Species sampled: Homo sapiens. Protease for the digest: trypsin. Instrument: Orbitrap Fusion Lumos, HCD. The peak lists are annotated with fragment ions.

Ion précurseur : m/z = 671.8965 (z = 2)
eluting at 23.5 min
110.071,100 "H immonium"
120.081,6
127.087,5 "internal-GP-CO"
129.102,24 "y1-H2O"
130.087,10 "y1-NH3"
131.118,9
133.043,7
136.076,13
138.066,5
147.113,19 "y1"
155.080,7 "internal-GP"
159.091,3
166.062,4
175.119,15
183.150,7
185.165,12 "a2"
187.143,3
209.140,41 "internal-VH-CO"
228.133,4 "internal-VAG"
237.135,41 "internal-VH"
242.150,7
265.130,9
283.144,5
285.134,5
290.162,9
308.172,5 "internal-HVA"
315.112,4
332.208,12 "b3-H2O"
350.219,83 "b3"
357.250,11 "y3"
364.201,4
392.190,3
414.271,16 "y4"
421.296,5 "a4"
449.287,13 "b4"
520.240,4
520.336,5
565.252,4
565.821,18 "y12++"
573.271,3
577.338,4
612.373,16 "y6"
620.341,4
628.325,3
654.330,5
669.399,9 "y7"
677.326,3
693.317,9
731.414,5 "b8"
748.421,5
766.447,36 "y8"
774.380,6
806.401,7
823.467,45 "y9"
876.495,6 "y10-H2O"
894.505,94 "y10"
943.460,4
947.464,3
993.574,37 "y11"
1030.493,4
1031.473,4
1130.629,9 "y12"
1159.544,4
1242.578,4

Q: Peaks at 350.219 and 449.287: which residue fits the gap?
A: A gap of 99.068 fits valine (V), residue mass 99.068.

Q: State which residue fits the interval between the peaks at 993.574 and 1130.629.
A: gap=137.055; residue=histidine (H); residue mass=137.059

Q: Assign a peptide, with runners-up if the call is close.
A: LVHVAGPGPTGPIK
How sure: near certain
Likely interfering peptide: LQQVLQM[Oxidation]ESHIQSTSDR (3+), giving y1 175.119, b2 242.150, y6 693.317, y7 806.401, y8 943.460, y9 1030.493